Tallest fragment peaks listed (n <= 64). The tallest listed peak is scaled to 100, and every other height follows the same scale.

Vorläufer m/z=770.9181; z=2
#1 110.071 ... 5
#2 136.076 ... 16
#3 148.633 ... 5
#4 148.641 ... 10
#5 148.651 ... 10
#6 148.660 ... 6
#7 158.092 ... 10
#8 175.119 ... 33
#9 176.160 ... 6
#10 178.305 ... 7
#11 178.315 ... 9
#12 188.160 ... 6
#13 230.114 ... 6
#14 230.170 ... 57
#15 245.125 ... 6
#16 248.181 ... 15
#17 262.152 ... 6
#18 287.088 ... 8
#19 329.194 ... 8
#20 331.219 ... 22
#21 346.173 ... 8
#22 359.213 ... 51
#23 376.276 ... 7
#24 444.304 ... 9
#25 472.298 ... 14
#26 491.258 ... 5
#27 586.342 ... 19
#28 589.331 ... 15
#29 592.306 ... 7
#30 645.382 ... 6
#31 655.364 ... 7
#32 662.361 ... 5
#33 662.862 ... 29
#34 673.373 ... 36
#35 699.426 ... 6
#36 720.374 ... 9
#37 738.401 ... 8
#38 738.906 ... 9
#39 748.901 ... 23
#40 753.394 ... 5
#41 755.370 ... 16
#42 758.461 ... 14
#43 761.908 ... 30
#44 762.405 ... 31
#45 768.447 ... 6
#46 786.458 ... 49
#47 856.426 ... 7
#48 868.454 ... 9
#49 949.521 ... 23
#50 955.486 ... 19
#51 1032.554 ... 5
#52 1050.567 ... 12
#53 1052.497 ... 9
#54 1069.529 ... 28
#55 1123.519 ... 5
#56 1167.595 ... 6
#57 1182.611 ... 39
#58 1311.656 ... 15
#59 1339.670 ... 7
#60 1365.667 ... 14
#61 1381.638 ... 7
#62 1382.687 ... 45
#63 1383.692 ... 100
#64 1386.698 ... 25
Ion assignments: 136.076 [immonium Y]; 158.092 [y1-NH3]; 175.119 [y1]; 230.114 [internal TQ]; 230.170 [whole tag]; 245.125 [y2-NH3]; 262.152 [y2]; 331.219 [a1]; 346.173 [y3-NH3]; 359.213 [b1]; 444.304 [a2]; 472.298 [b2]; 491.258 [y4]; 586.342 [b3]; 592.306 [y5]; 645.382 [a4]; 655.364 [b4-H2O]; 673.373 [b4]; 755.370 [y6]; 758.461 [a5]; 761.908 [parent-H2O^2]; 762.405 [parent-NH3^2]; 768.447 [b5-H2O]; 786.458 [b5]; 868.454 [y7]; 949.521 [b6]; 955.486 [y8]; 1032.554 [b7-H2O]; 1050.567 [b7]; 1052.497 [y9-NH3]; 1069.529 [y9]; 1182.611 [y10]
Ranking:
  [TMT6plex]-ELNSIYTQTSR	90%
PTMs: a TMT 6/10/11-plex tag on the N-terminus
Theoretical neutral mass: 1539.8096 Da
Precursor mass error: +7.8 ppm
Share of listed intensity explained: 58%
Bond coverage: 9 of 10
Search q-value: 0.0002
Neutral mass: 1539.822 Da

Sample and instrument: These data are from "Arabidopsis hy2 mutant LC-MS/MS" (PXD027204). The sample was sourced from Arabidopsis thaliana. Sample details: strain: Col-4; material: seedlings; genotype: wild type; medium: half-strength Murashige and Skoog, 1% sucrose, agar; fraction: 5. Cleavage enzyme: trypsin. The fragmentation method was HCD, and the measurements were made on Orbitrap Fusion Lumos.